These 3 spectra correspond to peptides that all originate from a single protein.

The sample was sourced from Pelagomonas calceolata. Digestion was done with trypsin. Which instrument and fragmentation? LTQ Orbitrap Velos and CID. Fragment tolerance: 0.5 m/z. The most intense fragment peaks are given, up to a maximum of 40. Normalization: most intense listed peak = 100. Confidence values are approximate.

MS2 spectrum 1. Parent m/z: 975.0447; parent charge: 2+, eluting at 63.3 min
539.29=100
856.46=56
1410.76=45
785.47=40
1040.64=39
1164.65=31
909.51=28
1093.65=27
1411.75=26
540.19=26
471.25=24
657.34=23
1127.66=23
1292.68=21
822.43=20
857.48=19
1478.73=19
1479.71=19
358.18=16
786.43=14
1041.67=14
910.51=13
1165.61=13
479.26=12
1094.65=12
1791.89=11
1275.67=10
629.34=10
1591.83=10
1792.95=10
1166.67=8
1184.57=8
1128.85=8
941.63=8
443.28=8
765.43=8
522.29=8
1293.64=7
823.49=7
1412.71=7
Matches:
1. (+229.16)-GALWQALASGPEPPVAR (99%)
Fragment matches: 539.29 [y5] | 765.43 [y7] | 822.43 [y8] | 909.51 [y9] | 1093.65 [y11] | 1164.65 [y12] | 1292.68 [y13] | 1478.73 [y14] | 1591.83 [y15] | 358.18 [b2] | 471.25 [b3] | 657.34 [b4] | 785.47 [b5] | 856.46 [b6] | 1040.64 [b8] | 1127.66 [b9] | 1184.57 [b10] | 1410.76 [b12] | 522.29 [y5-NH3] | 1275.67 [y13-NH3] | 443.28 [a3] | 629.34 [a4] | 941.63 [a7] | 540.19 [y5 isotope] | 786.43 [b5 isotope] | 823.49 [y8 isotope] | 857.48 [b6 isotope] | 910.51 [y9 isotope] | 1041.67 [b8 isotope] | 1094.65 [y11 isotope] | 1128.85 [b9 isotope] | 1165.61 [y12 isotope] | 1293.64 [y13 isotope] | 1411.75 [b12 isotope] | 1479.71 [y14 isotope]

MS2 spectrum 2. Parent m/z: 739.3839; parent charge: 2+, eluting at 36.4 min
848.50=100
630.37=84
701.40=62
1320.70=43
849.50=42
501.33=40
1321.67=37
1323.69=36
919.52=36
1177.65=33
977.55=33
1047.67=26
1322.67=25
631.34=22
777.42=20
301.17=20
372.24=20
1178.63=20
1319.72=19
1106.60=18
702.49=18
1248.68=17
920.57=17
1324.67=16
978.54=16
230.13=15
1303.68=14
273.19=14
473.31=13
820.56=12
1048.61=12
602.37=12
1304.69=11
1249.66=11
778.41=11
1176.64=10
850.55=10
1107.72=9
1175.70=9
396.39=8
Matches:
1. (+229.16)-AAEEAFAQQQR (99%)
Fragment matches: 777.42 [y6] | 848.50 [y7] | 977.55 [y8] | 1106.60 [y9] | 1177.65 [y10] | 301.17 [b1] | 372.24 [b2] | 501.33 [b3] | 701.40 [b5] | 919.52 [b7] | 1047.67 [b8] | 1175.70 [b9] | 1303.68 [b10] | 273.19 [a1] | 473.31 [a3] | 602.37 [a4] | 630.37 [y5 or b4] | 702.49 [b5 isotope] | 778.41 [y6 isotope] | 849.50 [y7 isotope] | 920.57 [b7 isotope] | 978.54 [y8 isotope] | 1048.61 [b8 isotope] | 1107.72 [y9 isotope] | 1178.63 [y10 isotope] | 1304.69 [b10 isotope]

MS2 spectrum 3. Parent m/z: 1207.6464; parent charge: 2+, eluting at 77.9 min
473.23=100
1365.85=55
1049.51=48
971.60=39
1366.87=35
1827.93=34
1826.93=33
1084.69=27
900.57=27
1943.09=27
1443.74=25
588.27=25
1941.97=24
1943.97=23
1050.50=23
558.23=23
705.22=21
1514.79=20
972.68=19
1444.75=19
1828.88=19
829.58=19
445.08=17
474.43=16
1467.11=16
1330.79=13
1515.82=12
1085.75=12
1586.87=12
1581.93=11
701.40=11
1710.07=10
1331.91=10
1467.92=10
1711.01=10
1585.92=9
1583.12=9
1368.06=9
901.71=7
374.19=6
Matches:
1. (+42.01)-MEAALFQDTPALLAAQLDPK(+229.16) (99%)
Fragment matches: 473.23 [y2] | 588.27 [y3] | 701.40 [y4] | 829.58 [y5] | 900.57 [y6] | 971.60 [y7] | 1084.69 [y8] | 1365.85 [y11] | 1581.93 [y13] | 1710.07 [y14] | 374.19 [b3] | 445.08 [b4] | 558.23 [b5] | 705.22 [b6] | 1049.51 [b9] | 1330.79 [b12] | 1443.74 [b13] | 1514.79 [b14] | 1585.92 [b15] | 1826.93 [b17] | 1941.97 [b18] | 474.43 [y2 isotope] | 901.71 [y6 isotope] | 972.68 [y7 isotope] | 1050.50 [b9 isotope] | 1085.75 [y8 isotope] | 1331.91 [b12 isotope] | 1366.87 [y11 isotope] | 1444.75 [b13 isotope] | 1515.82 [b14 isotope] | 1583.12 [y13 isotope] | 1711.01 [y14 isotope] | 1827.93 [b17 isotope] | 1943.09 [b18 isotope]

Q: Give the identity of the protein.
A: Importin N-terminal domain-containing protein (PCAL00307_LOCUS4952, A0A7S3ZPF3).

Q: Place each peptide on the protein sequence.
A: MEAALFQDTPALLAAQLDPK (1-20), AAEEAFAQQQR (24-34), GALWQALASGPEPPVAR (91-107).

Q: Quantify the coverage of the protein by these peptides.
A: 48 of 1177 residues (4%).